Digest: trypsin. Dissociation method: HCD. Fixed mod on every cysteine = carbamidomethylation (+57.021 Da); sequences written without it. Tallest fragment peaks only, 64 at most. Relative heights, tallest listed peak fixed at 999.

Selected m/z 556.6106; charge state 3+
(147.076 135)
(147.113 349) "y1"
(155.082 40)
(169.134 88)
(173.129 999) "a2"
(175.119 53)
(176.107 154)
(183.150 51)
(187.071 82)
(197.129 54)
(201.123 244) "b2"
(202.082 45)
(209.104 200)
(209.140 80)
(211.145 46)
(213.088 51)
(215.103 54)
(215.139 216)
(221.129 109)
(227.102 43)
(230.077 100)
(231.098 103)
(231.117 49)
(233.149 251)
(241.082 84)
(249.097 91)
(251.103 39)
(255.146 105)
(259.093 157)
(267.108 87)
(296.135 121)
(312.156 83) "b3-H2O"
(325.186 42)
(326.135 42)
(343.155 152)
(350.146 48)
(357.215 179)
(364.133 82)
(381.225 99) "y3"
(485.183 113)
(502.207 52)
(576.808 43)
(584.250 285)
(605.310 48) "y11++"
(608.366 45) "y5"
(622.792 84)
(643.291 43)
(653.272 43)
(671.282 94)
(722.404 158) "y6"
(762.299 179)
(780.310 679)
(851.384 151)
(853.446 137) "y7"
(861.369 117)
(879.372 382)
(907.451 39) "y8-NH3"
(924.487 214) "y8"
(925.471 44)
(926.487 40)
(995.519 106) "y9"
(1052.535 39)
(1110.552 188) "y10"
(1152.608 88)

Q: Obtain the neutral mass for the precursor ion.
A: 1666.810 Da, from (m/z − 1.00728) × 3.

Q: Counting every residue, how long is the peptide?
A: Peptide length = 15 residues.

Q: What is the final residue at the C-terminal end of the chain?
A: K, lysine.

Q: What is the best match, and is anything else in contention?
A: {"TVEEVDAAMNARPHK": "99%"}

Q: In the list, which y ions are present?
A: y1, y3, y5, y6, y7, y8, y9, y10 and y11.

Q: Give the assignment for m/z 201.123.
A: Peak at m/z 201.123, assigned b2: the first 2 residues (TV), charge 1+.

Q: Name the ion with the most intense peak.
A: At m/z 173.129 the ion is a2, which denotes the first 2 residues (TV), charge 1+, minus CO.

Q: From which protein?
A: Heteroous nuclear ribonucleoprotein A1 (HNRNPA1, F6YZ44), residues 64 to 78 (other genes whose proteins hold it: 3).